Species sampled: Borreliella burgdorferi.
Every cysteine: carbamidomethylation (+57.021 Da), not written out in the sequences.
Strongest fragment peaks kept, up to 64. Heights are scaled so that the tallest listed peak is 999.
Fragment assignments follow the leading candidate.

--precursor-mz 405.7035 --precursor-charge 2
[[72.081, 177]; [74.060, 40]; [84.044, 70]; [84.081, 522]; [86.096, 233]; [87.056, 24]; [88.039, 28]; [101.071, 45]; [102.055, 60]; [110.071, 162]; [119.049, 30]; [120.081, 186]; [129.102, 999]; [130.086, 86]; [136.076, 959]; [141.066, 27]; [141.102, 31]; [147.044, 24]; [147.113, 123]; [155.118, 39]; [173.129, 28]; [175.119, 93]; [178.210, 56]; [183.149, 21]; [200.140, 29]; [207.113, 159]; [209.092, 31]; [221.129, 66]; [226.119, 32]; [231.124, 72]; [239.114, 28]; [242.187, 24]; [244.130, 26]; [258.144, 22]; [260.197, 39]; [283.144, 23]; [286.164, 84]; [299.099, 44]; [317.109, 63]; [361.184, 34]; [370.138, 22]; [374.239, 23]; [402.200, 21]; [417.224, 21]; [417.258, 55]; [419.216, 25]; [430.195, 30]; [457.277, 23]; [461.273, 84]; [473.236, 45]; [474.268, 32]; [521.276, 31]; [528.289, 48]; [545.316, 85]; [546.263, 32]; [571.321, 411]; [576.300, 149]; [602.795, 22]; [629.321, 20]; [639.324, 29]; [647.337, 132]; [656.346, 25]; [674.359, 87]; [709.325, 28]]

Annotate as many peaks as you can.
  147.113 y1
  260.197 y2
  374.239 y3
  461.273 y4
  576.300 y5
  647.337 y6
  129.102 y1-H2O
  130.086 y1-NH3
  242.187 y2-H2O
  629.321 y6-H2O
  207.113 a2
  299.099 internal-N(deam)SN-H2O
  317.109 internal-N(deam)SN
  430.195 internal-N(deam)SNI
  84.081 K-NH3 immonium
  86.096 L/I immonium
  87.056 N immonium
  136.076 Y immonium

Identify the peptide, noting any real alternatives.
  YAN(deam)SNIK | near certain

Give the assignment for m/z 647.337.
The peak at m/z 647.337 belongs to y6, i.e. the last 6 residues (ANSNIK), charge 1+.